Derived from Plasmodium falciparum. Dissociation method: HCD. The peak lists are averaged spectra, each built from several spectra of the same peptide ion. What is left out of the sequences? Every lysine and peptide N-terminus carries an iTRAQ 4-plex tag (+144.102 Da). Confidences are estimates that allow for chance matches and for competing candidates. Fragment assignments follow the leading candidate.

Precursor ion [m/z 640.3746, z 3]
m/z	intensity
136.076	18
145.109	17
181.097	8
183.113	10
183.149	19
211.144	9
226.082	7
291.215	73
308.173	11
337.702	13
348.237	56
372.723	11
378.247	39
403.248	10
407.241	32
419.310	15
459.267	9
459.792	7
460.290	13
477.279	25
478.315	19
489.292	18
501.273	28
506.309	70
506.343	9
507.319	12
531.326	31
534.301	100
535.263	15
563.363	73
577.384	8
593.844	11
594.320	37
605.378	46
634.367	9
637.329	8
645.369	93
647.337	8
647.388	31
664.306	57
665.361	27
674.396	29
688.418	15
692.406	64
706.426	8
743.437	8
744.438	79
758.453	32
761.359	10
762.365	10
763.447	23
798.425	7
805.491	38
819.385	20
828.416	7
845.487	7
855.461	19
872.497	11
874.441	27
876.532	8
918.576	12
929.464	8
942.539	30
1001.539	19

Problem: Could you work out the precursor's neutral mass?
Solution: Multiplying (m/z − 1.00728) by 3 gives a neutral mass of 1918.102 Da.

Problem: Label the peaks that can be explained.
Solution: 291.215 [y1], 348.237 [y2], 477.279 [y3], 534.301 [y4], 647.388 [y5], 744.438 [y6], 372.723 [y6++], 845.487 [y7], 942.539 [y8], 308.173 [b1], 407.241 [b2], 506.309 [b3], 605.378 [b4], 706.426 [b5], 763.447 [b6], 876.532 [b7], 459.267 [y3-H2O], 688.418 [b5-H2O], 478.315 [a3], 577.384 [a4], 634.367 [prec-H2O+++], 183.149 [internal PL-CO], 211.144 [internal PL], 136.076 [imm. Y], 145.109 [tag ion], 507.319 [b3 M+1]

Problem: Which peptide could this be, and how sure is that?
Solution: YVVVTGITPTPLGEGK [99%]

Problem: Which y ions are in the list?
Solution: y1, y2, y3, y4, y5, y6, y7 and y8.

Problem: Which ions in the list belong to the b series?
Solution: b1, b2, b3, b4, b5, b6 and b7.